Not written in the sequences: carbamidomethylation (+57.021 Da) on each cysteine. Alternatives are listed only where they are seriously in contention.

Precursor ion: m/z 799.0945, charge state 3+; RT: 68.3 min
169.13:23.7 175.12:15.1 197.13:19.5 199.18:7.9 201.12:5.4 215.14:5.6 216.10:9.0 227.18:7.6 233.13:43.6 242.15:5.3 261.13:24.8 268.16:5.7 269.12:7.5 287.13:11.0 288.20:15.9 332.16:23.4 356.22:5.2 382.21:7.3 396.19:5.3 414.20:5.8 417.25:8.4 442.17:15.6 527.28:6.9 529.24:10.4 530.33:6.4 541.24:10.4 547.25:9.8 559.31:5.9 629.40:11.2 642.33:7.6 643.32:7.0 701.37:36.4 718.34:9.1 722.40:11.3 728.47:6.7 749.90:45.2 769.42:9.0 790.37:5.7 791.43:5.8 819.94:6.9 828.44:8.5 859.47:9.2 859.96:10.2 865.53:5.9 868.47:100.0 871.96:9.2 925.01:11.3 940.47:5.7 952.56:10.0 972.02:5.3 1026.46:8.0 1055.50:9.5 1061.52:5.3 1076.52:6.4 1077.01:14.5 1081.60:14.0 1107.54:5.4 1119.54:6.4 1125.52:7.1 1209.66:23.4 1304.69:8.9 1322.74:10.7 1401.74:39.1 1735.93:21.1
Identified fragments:
175.12 → y1 +R
288.20 → y2 +L
417.25 → y3 +E
530.33 → y4 +I
629.40 → y5 +V
728.47 → y6 +V
865.53 → y7 +H
952.56 → y8 +S
1081.60 → y9 +E
1209.66 → y10 +Q
1322.74 → y11 +I
769.42 → y14++ +GSA
819.94 → y15++ +T
1735.93 → y16 +P
868.47 → y16++
925.01 → y17++ +I
261.13 → b2 +M(ox)I
332.16 → b3 +A
547.25 → b5 +NT
356.22 → y6-NH3++
859.47 → y16-H2O++
859.96 → y16-NH3++
197.13 → b2-CH4SO
268.16 → b3-CH4SO
382.21 → b4-CH4SO
529.24 → b5-H2O
642.33 → b6-H2O
643.32 → b6-NH3
233.13 → a2
215.14 → internal TI
216.10 → internal NT
242.15 → internal IQ
269.12 → internal ANT-H2O
287.13 → internal ANT
414.20 → internal PTGSA
527.28 → internal PTGSAI
Match: M(ox)IANTIPTGSAIQESHVVIELR, probability 0.99
Modifications: oxidation on M1
Elemental formula: C103H175N29O34S
Monoisotopic mass: 2394.2577 Da
Error: +1.7 ppm
Share of listed intensity explained: 60%
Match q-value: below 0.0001
Neutral mass: 2394.262 Da

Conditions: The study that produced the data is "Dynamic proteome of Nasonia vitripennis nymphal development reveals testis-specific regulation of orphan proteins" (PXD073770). The sample under study is from Nasonia vitripennis. Peptides were produced with trypsin as the protease. Tandem mass spectra were obtained on Q Exactive HF.